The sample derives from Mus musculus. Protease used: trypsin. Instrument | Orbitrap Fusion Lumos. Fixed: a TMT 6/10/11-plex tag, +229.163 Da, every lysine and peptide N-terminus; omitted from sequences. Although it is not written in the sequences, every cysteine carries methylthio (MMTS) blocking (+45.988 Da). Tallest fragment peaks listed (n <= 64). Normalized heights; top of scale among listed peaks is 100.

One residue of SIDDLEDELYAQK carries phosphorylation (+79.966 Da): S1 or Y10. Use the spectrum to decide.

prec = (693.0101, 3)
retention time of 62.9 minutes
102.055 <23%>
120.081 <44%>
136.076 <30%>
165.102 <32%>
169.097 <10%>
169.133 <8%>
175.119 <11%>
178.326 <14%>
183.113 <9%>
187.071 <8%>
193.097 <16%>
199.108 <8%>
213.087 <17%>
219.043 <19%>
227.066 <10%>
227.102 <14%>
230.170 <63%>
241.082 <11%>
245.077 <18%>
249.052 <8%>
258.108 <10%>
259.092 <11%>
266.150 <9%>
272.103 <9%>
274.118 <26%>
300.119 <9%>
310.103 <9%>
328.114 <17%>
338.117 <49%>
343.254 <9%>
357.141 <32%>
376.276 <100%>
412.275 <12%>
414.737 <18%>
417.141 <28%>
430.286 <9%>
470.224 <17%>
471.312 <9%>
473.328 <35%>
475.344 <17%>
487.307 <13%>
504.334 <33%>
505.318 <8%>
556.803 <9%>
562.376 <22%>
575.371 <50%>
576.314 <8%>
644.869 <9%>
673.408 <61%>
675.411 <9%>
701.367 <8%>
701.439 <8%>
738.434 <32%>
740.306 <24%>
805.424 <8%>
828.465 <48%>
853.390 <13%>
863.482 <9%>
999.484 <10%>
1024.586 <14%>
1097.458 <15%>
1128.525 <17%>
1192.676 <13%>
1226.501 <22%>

Placement on S1 fits y4 at 738.434, b4 at 740.306 and b8 at 1226.501; placement on Y10 does not. The site is S1: S[+79.9663]IDDLEDELYAQK.

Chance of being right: 98%
Fragment annotation:
102.055	imm E
136.076	imm Y
230.170	whole tag
376.276	y1
412.275	b2-H3PO4
487.307	y2-NH3
504.334	y2
575.371	y3
738.434	y4
740.306	b4
853.390	b5
999.484	b7-H3PO4
1097.458	b7
1128.525	b8-H3PO4
1226.501	b8